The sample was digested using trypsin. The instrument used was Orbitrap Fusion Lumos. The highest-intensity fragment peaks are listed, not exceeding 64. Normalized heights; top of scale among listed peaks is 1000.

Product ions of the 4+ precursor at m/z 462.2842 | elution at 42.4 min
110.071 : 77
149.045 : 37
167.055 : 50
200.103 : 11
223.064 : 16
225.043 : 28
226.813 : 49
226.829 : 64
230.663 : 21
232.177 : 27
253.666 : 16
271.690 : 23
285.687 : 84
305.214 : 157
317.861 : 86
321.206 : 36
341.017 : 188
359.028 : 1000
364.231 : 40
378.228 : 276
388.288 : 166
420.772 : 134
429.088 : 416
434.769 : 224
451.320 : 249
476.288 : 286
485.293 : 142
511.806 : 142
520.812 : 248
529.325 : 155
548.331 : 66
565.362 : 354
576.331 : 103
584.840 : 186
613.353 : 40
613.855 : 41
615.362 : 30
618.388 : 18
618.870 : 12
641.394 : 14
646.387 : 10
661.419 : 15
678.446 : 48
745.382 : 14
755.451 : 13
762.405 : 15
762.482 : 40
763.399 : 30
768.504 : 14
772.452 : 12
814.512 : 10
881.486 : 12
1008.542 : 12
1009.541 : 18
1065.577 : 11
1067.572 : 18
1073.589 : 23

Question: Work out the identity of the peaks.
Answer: y2 565.362, b6-H2O^2 476.288, b4^2 378.228, y1 451.320, b7^2 520.812, b5^2 434.769, b8^2 584.840, whole tag 305.214, b6^2 485.293, b7-H2O^2 511.806, b8-NH3^2 576.331, b2^2 285.687, imm. H 110.071, y2-NH3 548.331, y3 678.446, b3^2 321.206, internal K[+304.2071]AN 618.388, y3-NH3 661.419, b4 755.451, internal AQ 200.103

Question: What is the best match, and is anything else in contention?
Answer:
  HK[+304.2071]ANLTAQINK[+304.2071] (confidence 0.99)

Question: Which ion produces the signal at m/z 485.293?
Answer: That peak, m/z 485.293, is b6^2: the first 6 residues (HKANLT), charge 2+.

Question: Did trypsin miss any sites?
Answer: Number missed: 1, directly after K2.

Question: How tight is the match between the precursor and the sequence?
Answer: Calculation gives m/z 462.2843, hence an error of -0.3 ppm.

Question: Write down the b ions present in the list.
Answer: b2, b3, b4, b5, b6, b7 and b8.